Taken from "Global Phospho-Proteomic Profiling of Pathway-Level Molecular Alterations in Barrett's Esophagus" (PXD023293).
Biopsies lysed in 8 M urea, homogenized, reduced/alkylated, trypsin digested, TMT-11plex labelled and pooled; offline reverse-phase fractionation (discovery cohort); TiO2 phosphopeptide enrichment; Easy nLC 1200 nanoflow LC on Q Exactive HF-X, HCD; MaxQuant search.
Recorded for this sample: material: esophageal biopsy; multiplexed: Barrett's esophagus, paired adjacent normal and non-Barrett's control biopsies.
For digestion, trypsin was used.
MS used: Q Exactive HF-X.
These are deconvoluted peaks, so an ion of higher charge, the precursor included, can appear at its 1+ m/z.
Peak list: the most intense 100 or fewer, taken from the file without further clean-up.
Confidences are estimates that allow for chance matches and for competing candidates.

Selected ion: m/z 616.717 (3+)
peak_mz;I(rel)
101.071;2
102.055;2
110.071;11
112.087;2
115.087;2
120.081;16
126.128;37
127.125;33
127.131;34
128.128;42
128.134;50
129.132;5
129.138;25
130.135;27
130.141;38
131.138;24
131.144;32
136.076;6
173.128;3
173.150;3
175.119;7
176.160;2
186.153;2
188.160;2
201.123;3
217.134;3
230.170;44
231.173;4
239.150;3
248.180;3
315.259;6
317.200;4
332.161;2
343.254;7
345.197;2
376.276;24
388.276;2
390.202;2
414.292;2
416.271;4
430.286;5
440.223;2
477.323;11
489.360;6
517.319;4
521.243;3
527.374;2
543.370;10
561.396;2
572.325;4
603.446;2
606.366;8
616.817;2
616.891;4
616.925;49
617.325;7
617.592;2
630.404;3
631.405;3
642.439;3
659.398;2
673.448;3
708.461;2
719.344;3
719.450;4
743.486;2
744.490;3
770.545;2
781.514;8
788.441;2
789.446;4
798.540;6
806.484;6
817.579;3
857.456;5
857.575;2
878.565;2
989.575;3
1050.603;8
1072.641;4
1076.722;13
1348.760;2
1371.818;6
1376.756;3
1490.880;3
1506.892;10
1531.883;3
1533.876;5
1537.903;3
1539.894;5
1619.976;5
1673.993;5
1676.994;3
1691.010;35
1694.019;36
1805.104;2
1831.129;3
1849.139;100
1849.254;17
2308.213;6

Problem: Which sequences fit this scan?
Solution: (+229.16)-ISIVRPFSIETK(+229.16) (99%)

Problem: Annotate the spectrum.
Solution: 102.055 [immonium E], 112.087 [immonium R-NH3], 120.081 [immonium F], 126.128 [tag reporter], 127.125 [tag reporter], 127.131 [tag reporter], 128.128 [tag reporter], 128.134 [tag reporter], 129.132 [tag reporter], 129.138 [tag reporter], 130.135 [tag reporter], 130.141 [tag reporter], 131.138 [tag reporter], 131.144 [tag reporter], 230.170 [whole tag], 231.173 [whole tag isotope], 315.259 [a1], 332.161 [internal PFS], 343.254 [b1], 376.276 [y1], 430.286 [b2], 477.323 [y2], 543.370 [b3], 606.366 [y3], 642.439 [b4], 719.450 [y4], 770.545 [a5], 781.514 [b5-NH3], 798.540 [b5], 806.484 [y5], 878.565 [b6-NH3], 1050.603 [y7], 1371.818 [b10]